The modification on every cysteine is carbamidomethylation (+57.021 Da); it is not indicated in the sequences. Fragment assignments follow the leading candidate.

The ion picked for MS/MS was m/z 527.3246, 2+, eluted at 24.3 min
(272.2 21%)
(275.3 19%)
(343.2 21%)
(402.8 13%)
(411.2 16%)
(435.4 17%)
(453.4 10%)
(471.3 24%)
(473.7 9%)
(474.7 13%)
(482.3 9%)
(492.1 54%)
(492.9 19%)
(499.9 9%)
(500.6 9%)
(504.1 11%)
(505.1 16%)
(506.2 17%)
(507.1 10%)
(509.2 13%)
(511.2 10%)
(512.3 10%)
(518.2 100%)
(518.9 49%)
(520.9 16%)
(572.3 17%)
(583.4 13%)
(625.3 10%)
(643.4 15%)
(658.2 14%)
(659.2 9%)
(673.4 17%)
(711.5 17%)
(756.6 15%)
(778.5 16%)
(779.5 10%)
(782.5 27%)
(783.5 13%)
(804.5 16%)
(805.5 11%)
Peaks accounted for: 272.2 (y2), 343.2 (y3), 471.3 (y5), 572.3 (y6), 643.4 (y7), 756.6 (y8), 435.4 (y9^2), 492.1 (y10^2), 411.2 (b4), 482.3 (b5), 583.4 (b6), 711.5 (b8), 782.5 (b9), 518.2 (precursor-H2O^2), 783.5 (b9 isotope)
Putative peptide: ALIIATGAAPR (very strong, 99%)
Modifications: none
Monoisotopic mass: 1052.6342 Da
Precursor error: +0.4 ppm
Matched intensity: 52%
Bonds covered: 8 of 10
Residues whose order the peaks leave open: G7-A8, P10-R11

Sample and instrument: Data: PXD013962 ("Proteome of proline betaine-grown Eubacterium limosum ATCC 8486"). The origin of the sample is Eubacterium limosum. The study asks which enzymes let the human gut acetogen Eubacterium limosum demethylate proline betaine to N-methyl proline. Cells grown on defined medium with proline betaine were profiled by proteomics, and the proteomes were compared with lactate-grown cells to find the proline betaine:tetrahydrofolate methyltransferase system. Anaerobic cultures harvested at OD600 0.45; cryogrinding, RIPA and urea/thiourea lysis, TCA precipitation, trypsin digestion; 2D LC (high-pH C18, 8 fractions, then low-pH C18) on Orbitrap Fusion with CID/ETD ion-trap MS2. The sample: strain: ATCC 8486; material: cells; medium: defined medium with 50 mM proline betaine; treatment: growth substrate proline betaine. The digestion used trypsin. Acquisition was done on Orbitrap Fusion. Fragments were measured at unit resolution, so match them within 0.5 m/z.